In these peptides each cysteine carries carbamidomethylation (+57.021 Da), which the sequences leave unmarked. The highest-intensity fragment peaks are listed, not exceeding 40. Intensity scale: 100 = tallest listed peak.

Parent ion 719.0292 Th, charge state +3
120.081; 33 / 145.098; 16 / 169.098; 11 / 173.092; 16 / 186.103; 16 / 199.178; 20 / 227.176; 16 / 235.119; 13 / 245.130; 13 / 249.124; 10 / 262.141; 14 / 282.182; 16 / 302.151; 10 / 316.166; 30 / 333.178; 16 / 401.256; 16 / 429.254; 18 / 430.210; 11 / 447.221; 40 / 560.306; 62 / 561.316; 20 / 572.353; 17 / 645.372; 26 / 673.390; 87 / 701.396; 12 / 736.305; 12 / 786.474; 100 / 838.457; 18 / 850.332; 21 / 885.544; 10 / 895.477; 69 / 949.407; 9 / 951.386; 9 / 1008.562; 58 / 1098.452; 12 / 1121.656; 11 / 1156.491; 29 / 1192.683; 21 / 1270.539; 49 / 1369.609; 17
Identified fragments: [(262.141, "y2"), (333.178, "y3"), (447.221, "y4"), (560.306, "y5"), (673.390, "y6"), (786.474, "y7"), (885.544, "y8"), (173.092, "b2"), (1156.491, "b11"), (1270.539, "b12"), (1369.609, "b13"), (302.151, "b3-H2O"), (145.098, "a2"), (227.176, "II internal"), (235.119, "PH internal"), (249.124, "TF internal"), (120.081, "imm. F")]
Candidates, best first:
- ATFTPHVDDGDNVIIINADK, probability 0.90
PTMs: none | Calculated mass: 2154.0593 Da | Intensity explained: 54% | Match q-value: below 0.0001 | Taxon: Brucella abortus | Observed mass: 2154.066 Da
Another precursor seems to contribute: FPAILGHEGAGIVR, 2+, precursor 718.91. Ions: b2 245.130, b3 316.166, b4 429.254, y6 572.353, y7 701.396, y8 838.457, y9 895.477, y10 1008.562, y12 1192.683

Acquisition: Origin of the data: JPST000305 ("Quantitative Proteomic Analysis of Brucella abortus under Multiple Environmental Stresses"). The material is from Brucella abortus. The protease here was trypsin. Acquired on Q Exactive.